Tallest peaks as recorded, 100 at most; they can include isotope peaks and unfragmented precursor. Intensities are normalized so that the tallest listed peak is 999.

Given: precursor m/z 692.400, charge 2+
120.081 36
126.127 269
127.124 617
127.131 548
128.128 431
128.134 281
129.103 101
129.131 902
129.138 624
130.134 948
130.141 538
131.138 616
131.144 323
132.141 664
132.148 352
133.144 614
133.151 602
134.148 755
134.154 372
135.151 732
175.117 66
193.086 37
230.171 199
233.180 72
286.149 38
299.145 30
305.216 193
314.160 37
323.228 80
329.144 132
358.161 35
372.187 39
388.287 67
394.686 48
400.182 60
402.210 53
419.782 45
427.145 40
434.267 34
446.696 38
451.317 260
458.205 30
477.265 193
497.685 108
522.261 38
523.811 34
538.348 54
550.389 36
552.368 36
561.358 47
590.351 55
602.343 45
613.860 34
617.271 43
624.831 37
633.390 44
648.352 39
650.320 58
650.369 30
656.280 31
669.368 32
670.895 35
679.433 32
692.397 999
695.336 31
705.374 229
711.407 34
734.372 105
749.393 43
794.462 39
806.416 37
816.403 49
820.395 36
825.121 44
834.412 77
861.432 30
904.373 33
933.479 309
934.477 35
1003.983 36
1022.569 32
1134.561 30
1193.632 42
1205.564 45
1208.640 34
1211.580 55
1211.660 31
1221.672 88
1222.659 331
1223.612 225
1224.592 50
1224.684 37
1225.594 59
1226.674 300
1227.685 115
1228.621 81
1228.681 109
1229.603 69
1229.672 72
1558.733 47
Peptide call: [TMTpro]-GDLDEVK[TMTpro]
Reliability: 99%
Modified residues: a TMTpro tag on the N-terminus and a TMTpro tag on K7 | Chemical formula: C48[13C]14H104N10[15N]4O20 | Monoisotopic mass: 1382.7902 Da | Explained intensity: 69% | Bond coverage: 6 of 6 | Species: Homo sapiens | Neutral mass: 1382.785 Da | Termini: one end was not made by the enzyme | Stretches of unproven order: none
Labelled peaks: 126.127 reporter, 127.124 reporter, 127.131 reporter, 128.128 reporter, 128.134 reporter, 129.131 reporter, 129.138 reporter, 130.134 reporter, 130.141 reporter, 131.138 reporter, 131.144 reporter, 132.141 reporter, 132.148 reporter, 133.144 reporter, 133.151 reporter, 134.148 reporter, 134.154 reporter, 135.151 reporter, 305.216 cleaved tag, 358.161 int LDE, 451.317 y1, 477.265 b2, 550.389 y2, 590.351 b3, 679.433 y3, 705.374 b4, 794.462 y4, 816.403 b5-H2O, 834.412 b5, 933.479 b6, 934.477 b6 iso1, 1022.569 y6

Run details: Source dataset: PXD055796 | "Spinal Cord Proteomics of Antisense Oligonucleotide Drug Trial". The sample was obtained from Homo sapiens. Sample conditions: run type: fraction series; material: spinal cord tissue; extract: high-pH reversed-phase peptide fraction; fraction: 49. The digesting enzyme was trypsin. Note that the data were acquired on Orbitrap Astral with HCD fragmentation.